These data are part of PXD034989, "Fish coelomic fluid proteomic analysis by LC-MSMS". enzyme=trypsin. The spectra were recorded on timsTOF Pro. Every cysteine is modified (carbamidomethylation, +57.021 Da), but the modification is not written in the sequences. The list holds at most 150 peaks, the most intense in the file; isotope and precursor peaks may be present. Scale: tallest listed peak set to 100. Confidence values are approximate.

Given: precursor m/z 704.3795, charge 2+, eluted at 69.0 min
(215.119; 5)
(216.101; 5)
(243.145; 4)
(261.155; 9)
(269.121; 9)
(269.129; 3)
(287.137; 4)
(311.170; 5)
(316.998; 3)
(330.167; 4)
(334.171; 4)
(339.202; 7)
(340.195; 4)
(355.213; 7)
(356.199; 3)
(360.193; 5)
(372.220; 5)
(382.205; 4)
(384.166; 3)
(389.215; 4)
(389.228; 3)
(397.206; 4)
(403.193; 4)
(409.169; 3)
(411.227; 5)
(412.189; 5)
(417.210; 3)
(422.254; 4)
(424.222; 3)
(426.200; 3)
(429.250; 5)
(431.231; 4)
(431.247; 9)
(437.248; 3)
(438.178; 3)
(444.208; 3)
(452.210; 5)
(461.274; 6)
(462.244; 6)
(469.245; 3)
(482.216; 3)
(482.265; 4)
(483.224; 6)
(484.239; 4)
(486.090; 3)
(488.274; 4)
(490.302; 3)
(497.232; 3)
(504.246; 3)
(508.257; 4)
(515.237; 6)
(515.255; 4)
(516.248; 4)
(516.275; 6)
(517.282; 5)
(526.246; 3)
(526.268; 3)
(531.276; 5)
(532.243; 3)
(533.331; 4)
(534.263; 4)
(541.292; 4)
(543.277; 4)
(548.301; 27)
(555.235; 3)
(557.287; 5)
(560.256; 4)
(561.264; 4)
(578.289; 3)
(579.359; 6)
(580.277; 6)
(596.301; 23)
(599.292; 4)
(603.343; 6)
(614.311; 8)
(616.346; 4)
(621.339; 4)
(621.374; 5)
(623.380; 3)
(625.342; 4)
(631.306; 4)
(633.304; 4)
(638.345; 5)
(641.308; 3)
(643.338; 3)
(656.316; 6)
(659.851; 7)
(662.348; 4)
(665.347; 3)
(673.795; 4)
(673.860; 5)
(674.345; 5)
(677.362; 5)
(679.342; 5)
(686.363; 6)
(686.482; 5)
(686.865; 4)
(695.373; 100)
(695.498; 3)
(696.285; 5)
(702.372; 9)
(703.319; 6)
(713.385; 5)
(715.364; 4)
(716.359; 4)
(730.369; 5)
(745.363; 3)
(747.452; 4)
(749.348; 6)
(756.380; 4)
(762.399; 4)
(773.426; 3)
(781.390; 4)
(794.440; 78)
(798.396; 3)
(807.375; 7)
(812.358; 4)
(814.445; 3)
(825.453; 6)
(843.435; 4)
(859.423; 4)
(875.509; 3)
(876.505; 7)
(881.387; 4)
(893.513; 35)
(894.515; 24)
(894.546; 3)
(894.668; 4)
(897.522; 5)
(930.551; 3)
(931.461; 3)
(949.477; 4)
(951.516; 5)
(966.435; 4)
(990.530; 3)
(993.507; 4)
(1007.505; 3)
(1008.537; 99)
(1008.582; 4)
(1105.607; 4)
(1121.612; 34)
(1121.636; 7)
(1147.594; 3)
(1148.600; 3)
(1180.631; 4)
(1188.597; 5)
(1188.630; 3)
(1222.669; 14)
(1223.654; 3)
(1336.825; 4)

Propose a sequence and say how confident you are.
- ANTLDVVFSTVNK 99%

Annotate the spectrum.
243.15  y2-H2O+
261.16  y2+
269.12  b3-H2O+
287.14  b3+
330.17  internal TLD
382.21  b4-H2O+
389.22  y7-NH3++
444.21  internal NTLD
461.27  y4+
497.23  b5-H2O+
515.24  b5+
531.28  y5-NH3+
548.30  y5+
596.30  b6-H2O+
614.31  b6+
659.85  y12-H2O++
677.36  y6-H2O+
695.37  y6+
713.39  b7+
794.44  y7+
843.44  b8-NH3+
875.51  y8-H2O+
893.51  y8+
894.52  y8+ iso1
990.53  y9-H2O+
1008.54  y9+
1121.61  y10+
1147.59  b11+
1148.60  b11+ iso1
1222.67  y11+

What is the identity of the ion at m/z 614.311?
The peak at m/z 614.311 is b6+: the first 6 residues (ANTLDV), charge 1+.

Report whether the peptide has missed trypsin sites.
Missed cleavages: none.

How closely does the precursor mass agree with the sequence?
Calculation gives m/z 704.3775, hence an error of +2.8 ppm.

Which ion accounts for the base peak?
m/z 695.373, ion y6+, the last 6 residues (FSTVNK), charge 1+.